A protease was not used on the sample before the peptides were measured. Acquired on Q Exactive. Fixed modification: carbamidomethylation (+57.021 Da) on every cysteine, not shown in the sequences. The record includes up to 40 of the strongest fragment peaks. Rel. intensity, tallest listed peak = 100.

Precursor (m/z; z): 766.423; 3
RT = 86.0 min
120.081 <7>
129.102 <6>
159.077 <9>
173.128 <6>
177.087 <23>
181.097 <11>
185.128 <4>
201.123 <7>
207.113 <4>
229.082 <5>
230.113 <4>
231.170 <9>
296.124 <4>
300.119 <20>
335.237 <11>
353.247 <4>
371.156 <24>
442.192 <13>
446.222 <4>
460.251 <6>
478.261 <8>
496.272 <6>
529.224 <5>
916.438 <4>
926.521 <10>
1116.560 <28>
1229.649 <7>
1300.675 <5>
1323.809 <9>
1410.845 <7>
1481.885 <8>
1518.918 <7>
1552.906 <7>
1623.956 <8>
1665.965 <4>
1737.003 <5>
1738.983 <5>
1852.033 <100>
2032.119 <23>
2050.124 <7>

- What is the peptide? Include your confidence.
  [+42.0106]-ADAAASPVGKRLLLLFADPTASA (confidence 99%)

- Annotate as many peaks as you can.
  120.08: Imm-F
159.08: y2-H2O
177.09: y2
229.08: b2
230.11: y3-H2O
300.12: b3
371.16: b4
442.19: b5
446.22: y5
529.22: b6
926.52: b18++
1665.97: b16
1737.00: b17
1852.03: b18
2032.12: b20-H2O
2050.12: b20

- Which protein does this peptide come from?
  Lysine-specific demethylase 3B (Kdm3b, Q6ZPY7), residues 2 to 24.

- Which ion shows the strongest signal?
  At m/z 1852.033 the ion is b18, which denotes the first 18 residues (ADAAASPVGKRLLLLFAD), charge 1+.